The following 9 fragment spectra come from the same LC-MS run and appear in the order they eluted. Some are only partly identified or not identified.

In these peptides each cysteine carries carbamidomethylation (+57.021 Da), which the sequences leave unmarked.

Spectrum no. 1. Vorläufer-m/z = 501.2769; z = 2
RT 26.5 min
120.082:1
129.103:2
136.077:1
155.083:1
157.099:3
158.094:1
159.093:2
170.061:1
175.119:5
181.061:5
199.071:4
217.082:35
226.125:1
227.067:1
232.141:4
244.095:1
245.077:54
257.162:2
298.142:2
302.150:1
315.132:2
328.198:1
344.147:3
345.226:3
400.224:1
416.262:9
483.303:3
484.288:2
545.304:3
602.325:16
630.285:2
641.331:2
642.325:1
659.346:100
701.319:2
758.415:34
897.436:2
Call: KDRGEGLAR
Probability: 0.99
Also possible: none close
What each peak is: {"602.325": "y(6)", "416.262": "y(4)", "175.119": "y(1)", "545.304": "y(5)", "158.094": "y(1)-NH3"}

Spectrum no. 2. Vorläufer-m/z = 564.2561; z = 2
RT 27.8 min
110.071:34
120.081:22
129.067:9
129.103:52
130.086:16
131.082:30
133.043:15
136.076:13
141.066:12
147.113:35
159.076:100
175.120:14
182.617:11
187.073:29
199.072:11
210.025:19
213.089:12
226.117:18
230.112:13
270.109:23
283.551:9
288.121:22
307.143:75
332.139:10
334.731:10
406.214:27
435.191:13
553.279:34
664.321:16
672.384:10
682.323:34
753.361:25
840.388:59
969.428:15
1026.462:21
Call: TGESAEFVCK
Probability: 0.99
Also possible: none close
What each peak is: {"159.076": "b(2)", "307.143": "y(2)", "840.388": "y(7)", "129.103": "y(1)-H2O", "147.113": "y(1)", "553.279": "y(4)", "682.323": "y(5)", "131.082": "a(2)", "187.073": "internal GE", "406.214": "y(3)", "753.361": "y(6)", "270.109": "b(3)-H2O", "288.121": "b(3)", "120.081": "immonium F", "1026.462": "y(9)", "664.321": "y(5)-H2O", "130.086": "y(1)-NH3", "969.428": "y(8)", "133.043": "immonium C(cam)", "141.066": "b(2)-H2O"}

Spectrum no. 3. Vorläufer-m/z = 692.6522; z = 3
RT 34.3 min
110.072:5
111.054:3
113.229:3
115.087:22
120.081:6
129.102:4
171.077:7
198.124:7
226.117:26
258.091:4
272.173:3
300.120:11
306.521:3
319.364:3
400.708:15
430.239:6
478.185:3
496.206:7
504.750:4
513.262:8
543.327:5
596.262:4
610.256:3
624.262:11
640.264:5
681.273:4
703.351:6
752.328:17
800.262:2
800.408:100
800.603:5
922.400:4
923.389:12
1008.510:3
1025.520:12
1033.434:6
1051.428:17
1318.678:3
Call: YCQEHWPFQPCLTGRP
Probability: 0.80
Also possible: YCQEHWFPQPCLTGRP (confidence 0.10)
What each peak is (first sequence): {"800.408": "y(7)", "400.708": "y(7)²⁺", "120.081": "immonium F", "703.351": "y(6)", "430.239": "y(4)", "543.327": "y(5)", "110.072": "immonium H", "272.173": "y(2)"}

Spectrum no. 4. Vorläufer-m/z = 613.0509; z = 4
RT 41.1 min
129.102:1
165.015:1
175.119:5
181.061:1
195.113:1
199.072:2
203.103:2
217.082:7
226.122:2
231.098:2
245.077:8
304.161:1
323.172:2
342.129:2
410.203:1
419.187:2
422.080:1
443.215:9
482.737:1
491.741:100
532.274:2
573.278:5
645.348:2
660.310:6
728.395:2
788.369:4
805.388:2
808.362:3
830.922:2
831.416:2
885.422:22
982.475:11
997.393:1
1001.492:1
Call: TEEAEKTPVGSCFLAQPESGRR
Probability: 0.60
Also possible: none close
What each peak is: {"175.119": "y(1)", "203.103": "a(2)", "831.416": "y(15)²⁺ isotope", "342.129": "b(3)-H2O", "231.098": "b(2)", "830.922": "y(15)²⁺", "1001.492": "y(18)-NH3²⁺"}

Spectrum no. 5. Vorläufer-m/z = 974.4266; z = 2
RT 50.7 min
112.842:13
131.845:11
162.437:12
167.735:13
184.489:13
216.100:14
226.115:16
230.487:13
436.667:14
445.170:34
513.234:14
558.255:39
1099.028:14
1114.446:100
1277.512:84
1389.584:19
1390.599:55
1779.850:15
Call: NTDNIIYPEEYSSCSR
Probability: 0.90
Also possible: none close
What each peak is: {"1114.446": "y(9)", "1277.512": "y(10)", "1390.599": "y(11)", "558.255": "b(5)", "445.170": "b(4)", "216.100": "b(2)"}

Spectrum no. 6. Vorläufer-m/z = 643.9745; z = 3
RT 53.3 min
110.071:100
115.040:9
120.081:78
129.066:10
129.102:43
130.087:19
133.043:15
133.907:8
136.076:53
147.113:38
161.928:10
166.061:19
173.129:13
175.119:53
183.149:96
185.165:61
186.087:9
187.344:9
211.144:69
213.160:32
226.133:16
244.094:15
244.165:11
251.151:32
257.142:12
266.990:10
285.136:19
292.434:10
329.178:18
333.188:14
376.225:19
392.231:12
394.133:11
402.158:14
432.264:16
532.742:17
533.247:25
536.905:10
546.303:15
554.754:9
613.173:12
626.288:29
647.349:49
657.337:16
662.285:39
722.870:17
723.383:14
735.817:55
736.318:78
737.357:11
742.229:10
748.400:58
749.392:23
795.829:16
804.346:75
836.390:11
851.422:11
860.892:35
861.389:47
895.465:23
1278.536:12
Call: LVYANECANFTTNVSAR
Probability: 0.99
Also possible: none close
What each peak is: {"120.081": "immonium F", "185.165": "a(2)", "748.400": "y(7)", "175.119": "y(1)", "136.076": "immonium Y", "647.349": "y(6)", "213.160": "b(2)", "895.465": "y(8)", "376.225": "b(3)", "432.264": "y(4)", "546.303": "y(5)", "133.043": "immonium C(cam)", "333.188": "y(3)"}

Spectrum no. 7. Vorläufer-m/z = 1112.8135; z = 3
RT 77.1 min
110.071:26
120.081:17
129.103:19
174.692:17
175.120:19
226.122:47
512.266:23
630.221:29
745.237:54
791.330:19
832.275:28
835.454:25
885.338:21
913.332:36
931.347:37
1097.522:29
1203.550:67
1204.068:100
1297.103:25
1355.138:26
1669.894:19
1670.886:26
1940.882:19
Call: DDFDHDSVPDIDDICPENVDISETDFRR
Probability: 0.90
Also possible: none close
What each peak is: {"1203.550": "y(20)²⁺", "745.237": "b(6)", "931.347": "b(8)", "913.332": "b(8)-H2O", "1097.522": "y(18)²⁺", "630.221": "b(5)", "832.275": "b(7)", "110.071": "immonium H", "512.266": "y(8)²⁺", "175.120": "y(1)", "791.330": "b(14)-H2O²⁺", "120.081": "immonium F"}

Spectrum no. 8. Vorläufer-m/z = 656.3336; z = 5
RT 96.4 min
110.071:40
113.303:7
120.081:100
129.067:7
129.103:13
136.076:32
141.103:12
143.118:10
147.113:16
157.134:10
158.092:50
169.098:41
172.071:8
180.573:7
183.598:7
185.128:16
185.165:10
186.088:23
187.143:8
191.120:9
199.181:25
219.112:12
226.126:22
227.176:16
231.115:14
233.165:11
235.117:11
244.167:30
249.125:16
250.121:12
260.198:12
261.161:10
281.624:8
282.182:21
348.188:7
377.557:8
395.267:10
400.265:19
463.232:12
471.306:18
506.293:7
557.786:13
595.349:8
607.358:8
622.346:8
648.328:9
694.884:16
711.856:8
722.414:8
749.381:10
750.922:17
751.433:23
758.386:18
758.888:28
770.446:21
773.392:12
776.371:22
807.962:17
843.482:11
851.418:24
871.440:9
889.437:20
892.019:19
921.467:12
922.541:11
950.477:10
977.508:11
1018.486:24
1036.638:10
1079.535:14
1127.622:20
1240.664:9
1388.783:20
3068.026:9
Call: HPDLPLAVYHVSGEFAMLWHGAQAGAFDLK
Probability: 0.90
Also possible: none close
What each peak is: {"120.081": "immonium F", "110.071": "immonium H", "136.076": "immonium Y", "758.888": "b(14)²⁺ isotope", "1018.486": "y(19)²⁺", "282.182": "internal PLA", "758.386": "b(14)²⁺", "147.113": "y(1)", "557.786": "y(11)²⁺", "129.103": "y(1)-H2O", "463.232": "b(4)", "260.198": "y(2)", "235.117": "b(2)", "977.508": "y(10)", "843.482": "b(8)", "395.267": "internal LPLA", "749.381": "b(14)-H2O²⁺"}

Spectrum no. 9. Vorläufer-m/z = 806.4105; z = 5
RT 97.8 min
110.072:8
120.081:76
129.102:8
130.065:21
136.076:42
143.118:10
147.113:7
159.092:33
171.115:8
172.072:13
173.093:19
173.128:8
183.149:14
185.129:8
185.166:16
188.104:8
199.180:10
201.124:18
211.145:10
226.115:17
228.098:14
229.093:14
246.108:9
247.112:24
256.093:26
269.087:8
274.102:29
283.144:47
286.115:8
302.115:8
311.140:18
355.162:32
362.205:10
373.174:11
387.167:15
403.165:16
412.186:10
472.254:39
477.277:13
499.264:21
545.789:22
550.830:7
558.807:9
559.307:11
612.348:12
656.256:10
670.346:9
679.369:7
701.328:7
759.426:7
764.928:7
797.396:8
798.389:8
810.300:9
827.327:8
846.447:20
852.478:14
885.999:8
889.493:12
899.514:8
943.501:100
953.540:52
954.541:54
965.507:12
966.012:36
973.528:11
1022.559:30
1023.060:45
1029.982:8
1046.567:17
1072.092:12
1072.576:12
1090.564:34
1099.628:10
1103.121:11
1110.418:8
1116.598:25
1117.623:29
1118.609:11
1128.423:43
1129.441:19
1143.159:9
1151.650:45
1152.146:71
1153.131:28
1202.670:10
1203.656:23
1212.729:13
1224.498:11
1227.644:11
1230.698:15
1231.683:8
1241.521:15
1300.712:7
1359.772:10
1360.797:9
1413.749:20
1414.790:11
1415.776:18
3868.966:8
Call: FYTEDGNWDLVGNNTPIFFIRDPILFPSFIHSQK
Probability: 0.99
Also possible: none close
What each peak is: {"943.501": "y(8)", "120.081": "immonium F", "1152.146": "y(19)²⁺ isotope", "283.144": "a(2)", "1151.650": "y(19)²⁺", "1128.423": "b(9)", "136.076": "immonium Y", "472.254": "y(8)²⁺", "1090.564": "y(9)", "159.092": "immonium W", "1203.656": "y(10)", "545.789": "y(9)²⁺", "499.264": "y(4)", "846.447": "y(7)", "173.093": "y(3)-NH3²⁺", "311.140": "b(2)", "1046.567": "y(17)²⁺", "1241.521": "b(10)", "183.149": "internal PI-CO", "229.093": "internal NN", "172.072": "internal GN", "612.348": "y(5)", "1224.498": "b(10)-NH3", "1103.121": "y(18)²⁺", "362.205": "y(3)", "412.186": "b(3)", "211.145": "internal PI", "656.256": "b(5)", "810.300": "b(7)-NH3", "827.327": "b(7)", "899.514": "y(15)²⁺", "286.115": "internal GNN", "110.072": "immonium H", "129.102": "y(1)-H2O", "1110.418": "b(9)-H2O", "302.115": "internal WD", "147.113": "y(1)", "759.426": "y(6)"}

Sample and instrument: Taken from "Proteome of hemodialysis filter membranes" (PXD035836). The material is from Homo sapiens. Sample conditions: material: hemodialysis membrane eluate; clinical group: end stage renal disease; treatment: hemodialysis; extract: chaotropic buffer elution; time: day 5; method: Orbitrap Exploris 480 with FAIMS. The peptides come from proteins digested with trypsin. Precursor fragmentation: HCD.